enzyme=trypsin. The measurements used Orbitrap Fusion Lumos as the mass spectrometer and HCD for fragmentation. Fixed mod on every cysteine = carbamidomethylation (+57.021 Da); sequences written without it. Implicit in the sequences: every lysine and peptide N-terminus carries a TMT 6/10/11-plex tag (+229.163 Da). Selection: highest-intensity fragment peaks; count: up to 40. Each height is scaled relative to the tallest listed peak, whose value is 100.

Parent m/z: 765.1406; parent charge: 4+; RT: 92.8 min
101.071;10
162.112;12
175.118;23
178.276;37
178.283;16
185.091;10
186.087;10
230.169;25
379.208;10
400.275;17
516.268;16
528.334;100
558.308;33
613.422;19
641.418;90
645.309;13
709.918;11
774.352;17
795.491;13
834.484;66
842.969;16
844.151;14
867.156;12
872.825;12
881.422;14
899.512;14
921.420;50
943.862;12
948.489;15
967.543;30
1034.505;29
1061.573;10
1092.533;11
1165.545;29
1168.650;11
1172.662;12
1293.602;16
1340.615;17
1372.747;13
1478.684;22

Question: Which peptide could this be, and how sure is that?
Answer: GIQLPGTSGQQPSVGQQMIFEEHGFR
Confidence: 99%
Runners-up: n/a

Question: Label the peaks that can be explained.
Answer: 101.07 [immonium Q], 175.12 [y1], 185.09 [PS internal], 186.09 [GQ internal], 230.17 [intact tag], 379.21 [y3], 400.28 [b2], 516.27 [y4], 528.33 [b3], 613.42 [a4], 641.42 [b4], 645.31 [y5], 774.35 [y6], 795.49 [b6], 881.42 [y15²⁺], 921.42 [y7], 1034.51 [y8], 1165.55 [y9], 1168.65 [b10], 1293.60 [y10], 1478.68 [y12]

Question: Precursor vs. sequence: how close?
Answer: The deviation from the calculated m/z of 765.1408 is -0.3 ppm.

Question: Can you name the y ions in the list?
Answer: y1, y3, y4, y5, y6, y7, y8, y9, y10, y12 and y15.

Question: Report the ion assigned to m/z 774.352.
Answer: Peak at m/z 774.352, assigned y6: the last 6 residues (EEHGFR), charge 1+.